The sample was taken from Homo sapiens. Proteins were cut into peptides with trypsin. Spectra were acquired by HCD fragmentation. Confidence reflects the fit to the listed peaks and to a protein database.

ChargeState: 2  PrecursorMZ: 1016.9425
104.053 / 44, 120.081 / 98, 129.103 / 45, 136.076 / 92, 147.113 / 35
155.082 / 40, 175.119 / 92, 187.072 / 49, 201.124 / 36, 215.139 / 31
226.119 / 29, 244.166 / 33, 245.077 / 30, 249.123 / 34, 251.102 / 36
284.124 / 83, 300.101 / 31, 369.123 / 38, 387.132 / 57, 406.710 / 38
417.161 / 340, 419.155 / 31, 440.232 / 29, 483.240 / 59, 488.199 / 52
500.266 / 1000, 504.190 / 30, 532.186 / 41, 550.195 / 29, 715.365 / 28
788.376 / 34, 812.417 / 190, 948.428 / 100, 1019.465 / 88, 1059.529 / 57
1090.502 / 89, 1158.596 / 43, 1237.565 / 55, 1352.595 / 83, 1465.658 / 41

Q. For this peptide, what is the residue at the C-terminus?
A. R, that is, arginine.

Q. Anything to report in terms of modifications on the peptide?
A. Nope.

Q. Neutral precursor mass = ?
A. The value is 2031.870 Da, the product of (m/z − 1.00728) and 2.

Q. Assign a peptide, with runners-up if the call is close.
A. EGMSYLDFAAGFEDPPMR
How sure: secure

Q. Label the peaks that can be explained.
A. 175.119 [y1]; 500.266 [y4]; 948.428 [y8]; 1019.465 [y9]; 1090.502 [y10]; 1237.565 [y11]; 1352.595 [y12]; 187.072 [b2]; 483.240 [y4-NH3]; 300.101 [b3-H2O]; 387.132 [b4-H2O]; 550.195 [b5-H2O]; 245.077 [int(ED)]; 251.102 [int(SY)]; 104.053 [Imm-M]; 120.081 [Imm-F]; 136.076 [Imm-Y]

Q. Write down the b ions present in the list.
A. b2.